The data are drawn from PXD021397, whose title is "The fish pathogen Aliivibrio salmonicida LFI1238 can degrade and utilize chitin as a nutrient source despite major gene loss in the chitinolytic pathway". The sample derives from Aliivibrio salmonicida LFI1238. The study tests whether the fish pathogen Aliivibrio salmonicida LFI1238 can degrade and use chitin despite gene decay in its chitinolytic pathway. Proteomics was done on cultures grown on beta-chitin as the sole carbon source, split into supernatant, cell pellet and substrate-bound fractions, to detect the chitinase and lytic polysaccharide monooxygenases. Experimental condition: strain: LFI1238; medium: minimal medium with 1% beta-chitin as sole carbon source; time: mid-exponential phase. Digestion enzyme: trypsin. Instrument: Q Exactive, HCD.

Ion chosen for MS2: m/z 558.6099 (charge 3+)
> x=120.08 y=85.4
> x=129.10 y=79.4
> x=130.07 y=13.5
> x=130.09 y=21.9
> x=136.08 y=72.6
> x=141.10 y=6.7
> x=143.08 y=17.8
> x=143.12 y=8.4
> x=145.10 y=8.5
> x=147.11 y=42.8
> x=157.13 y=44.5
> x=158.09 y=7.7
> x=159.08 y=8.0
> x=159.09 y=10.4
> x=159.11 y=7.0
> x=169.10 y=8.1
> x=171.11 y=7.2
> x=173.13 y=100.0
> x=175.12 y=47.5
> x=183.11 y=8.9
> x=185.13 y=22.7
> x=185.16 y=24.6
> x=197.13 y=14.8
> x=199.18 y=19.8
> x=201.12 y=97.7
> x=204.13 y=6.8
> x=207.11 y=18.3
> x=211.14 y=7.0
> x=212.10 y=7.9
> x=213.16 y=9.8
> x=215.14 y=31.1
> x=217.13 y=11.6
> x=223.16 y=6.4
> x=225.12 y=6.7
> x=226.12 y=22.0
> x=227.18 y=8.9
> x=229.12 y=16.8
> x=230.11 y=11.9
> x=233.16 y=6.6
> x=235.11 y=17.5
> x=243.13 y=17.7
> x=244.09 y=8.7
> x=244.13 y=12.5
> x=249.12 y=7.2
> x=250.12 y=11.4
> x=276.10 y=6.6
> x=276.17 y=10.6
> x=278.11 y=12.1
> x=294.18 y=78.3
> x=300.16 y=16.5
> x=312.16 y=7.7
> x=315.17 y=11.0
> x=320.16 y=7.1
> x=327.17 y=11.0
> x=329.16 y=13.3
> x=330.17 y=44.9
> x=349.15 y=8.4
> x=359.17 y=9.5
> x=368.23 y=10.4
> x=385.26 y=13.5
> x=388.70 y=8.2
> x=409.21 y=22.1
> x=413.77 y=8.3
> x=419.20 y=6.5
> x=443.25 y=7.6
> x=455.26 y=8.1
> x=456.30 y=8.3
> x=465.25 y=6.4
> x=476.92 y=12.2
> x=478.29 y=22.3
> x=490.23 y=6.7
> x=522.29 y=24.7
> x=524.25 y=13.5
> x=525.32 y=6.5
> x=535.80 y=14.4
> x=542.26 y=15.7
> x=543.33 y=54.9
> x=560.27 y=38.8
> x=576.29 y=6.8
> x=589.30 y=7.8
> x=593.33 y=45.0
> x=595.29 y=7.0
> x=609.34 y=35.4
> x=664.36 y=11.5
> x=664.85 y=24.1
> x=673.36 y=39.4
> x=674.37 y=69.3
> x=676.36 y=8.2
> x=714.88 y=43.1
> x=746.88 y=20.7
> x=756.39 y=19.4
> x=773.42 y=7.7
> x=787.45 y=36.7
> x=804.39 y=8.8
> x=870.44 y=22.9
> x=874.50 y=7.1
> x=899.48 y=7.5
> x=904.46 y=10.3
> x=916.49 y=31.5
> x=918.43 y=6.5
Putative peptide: AADKSSPFNYALDFK, 0.99
Mods: none
Calculated monoisotopic mass: 1672.8097 Da
Bond coverage: 10 of 14
Residues whose order the peaks leave open: D3-S6
Peak assignments: 147.11 is y1 +K; 294.18 is y2 +F; 409.21 is y3 +D; 522.29 is y4 +L; 593.33 is y5 +A; 756.39 is y6 +Y; 870.44 is y7 +N; 143.08 is b2 +AA; 560.27 is b6; 329.16 is b7²⁺ +P; 804.39 is b8 +F; 918.43 is b9 +N; 129.10 is y1-H2O; 130.09 is y1-NH3; 276.17 is y2-H2O; 542.26 is b6-H2O; 320.16 is b7-H2O²⁺; 230.11 is a3; 300.16 is int ALD; 315.17 is int ADK; 349.15 is int NYA; 359.17 is int PFN; 120.08 is Imm-F; 136.08 is Imm-Y